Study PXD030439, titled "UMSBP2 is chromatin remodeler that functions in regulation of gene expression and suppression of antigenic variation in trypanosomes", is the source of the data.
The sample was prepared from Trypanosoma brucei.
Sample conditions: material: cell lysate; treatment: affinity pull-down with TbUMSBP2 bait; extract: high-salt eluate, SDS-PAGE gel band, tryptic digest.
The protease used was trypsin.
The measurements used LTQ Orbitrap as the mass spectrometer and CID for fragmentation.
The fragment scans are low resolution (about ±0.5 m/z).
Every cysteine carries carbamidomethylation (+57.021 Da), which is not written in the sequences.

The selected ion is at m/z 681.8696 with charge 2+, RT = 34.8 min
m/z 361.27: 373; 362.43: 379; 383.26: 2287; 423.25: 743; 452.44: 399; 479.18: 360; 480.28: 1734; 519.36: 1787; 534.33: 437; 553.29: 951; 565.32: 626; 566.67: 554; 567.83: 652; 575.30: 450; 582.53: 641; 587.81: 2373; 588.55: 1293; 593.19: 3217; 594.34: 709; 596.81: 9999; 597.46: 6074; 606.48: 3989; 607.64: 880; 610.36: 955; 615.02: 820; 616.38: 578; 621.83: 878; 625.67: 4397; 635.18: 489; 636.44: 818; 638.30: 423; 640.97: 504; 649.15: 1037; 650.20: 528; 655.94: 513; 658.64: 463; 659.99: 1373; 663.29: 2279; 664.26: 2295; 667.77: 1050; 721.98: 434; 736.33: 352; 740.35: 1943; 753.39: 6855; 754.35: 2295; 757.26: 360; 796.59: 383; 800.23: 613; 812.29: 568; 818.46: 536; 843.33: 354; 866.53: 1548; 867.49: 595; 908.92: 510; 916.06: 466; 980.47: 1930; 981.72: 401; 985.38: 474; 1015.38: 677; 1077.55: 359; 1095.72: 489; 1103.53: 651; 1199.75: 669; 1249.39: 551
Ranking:
* LGPDNLFSSATLK (firm, 99%)
Mods: none
Molecular formula: C61H99N15O20
Calculated monoisotopic mass: 1361.7191 Da
Precursor error: +4.1 ppm
From protein: Prolyl endopeptidase (opb, O76728)
Residues: 366-378
Neutral mass: 1361.725 Da
Fragment matches:
361.27	y3
519.36	y5
606.48	y6
753.39	y7
866.53	y8
980.47	y9
1095.72	y10
596.81	y11++
625.67	y12++
383.26	b4
610.36	b6
1103.53	b11
736.33	y7-NH3
1077.55	y10-H2O
587.81	y11-H2O++
479.18	b5-H2O
480.28	b5-NH3
740.35	b7-NH3
607.64	y6 13C
754.35	y7 13C
867.49	y8 13C